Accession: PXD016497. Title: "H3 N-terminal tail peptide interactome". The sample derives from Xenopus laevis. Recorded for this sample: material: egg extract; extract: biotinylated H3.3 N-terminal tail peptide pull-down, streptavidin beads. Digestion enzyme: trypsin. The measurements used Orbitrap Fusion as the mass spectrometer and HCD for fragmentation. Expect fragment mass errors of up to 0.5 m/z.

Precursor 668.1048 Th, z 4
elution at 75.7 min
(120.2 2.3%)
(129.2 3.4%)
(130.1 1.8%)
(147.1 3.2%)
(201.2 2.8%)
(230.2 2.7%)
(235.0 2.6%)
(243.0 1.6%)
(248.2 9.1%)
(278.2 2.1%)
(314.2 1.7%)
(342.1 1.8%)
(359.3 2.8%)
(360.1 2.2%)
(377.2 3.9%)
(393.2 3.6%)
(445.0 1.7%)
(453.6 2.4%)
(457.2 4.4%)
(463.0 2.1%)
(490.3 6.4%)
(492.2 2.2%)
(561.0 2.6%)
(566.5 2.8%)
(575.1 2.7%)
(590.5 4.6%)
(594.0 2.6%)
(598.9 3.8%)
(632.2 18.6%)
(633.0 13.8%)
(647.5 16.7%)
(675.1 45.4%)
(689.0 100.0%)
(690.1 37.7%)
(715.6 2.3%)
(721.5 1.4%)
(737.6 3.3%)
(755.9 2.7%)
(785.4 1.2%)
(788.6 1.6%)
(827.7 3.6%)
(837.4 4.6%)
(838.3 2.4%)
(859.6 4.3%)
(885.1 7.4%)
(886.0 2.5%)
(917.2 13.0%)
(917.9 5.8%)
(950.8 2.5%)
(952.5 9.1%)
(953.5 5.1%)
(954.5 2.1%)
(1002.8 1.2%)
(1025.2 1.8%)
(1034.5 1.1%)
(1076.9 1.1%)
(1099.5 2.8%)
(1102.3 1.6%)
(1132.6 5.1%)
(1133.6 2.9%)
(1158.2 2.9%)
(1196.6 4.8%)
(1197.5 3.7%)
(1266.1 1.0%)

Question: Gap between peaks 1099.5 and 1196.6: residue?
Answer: gap=97.1; residue=proline (P); residue mass=97.1

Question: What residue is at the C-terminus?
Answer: Lysine [K].

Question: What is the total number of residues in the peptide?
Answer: Residues: 24.

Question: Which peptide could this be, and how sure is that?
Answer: DLPRIEGRPGATLPPM[Oxidation]DFSILETK (prob. 99%)

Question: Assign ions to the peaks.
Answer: 147.1 y1; 248.2 y2; 377.2 y3; 490.3 y4; 837.4 y7; 952.5 y8; 1099.5 y9; 1196.6 y10; 598.9 y10^2; 647.5 y11^2; 1034.5 b9; 632.2 b12^2; 689.0 b13^2; 737.6 b14^2; 859.6 b16^2; 917.2 b17^2; 129.2 y1-H2O; 230.2 y2-H2O; 359.3 y3-H2O; 201.2 a2; 838.3 y7+i; 953.5 y8+i; 1197.5 y10+i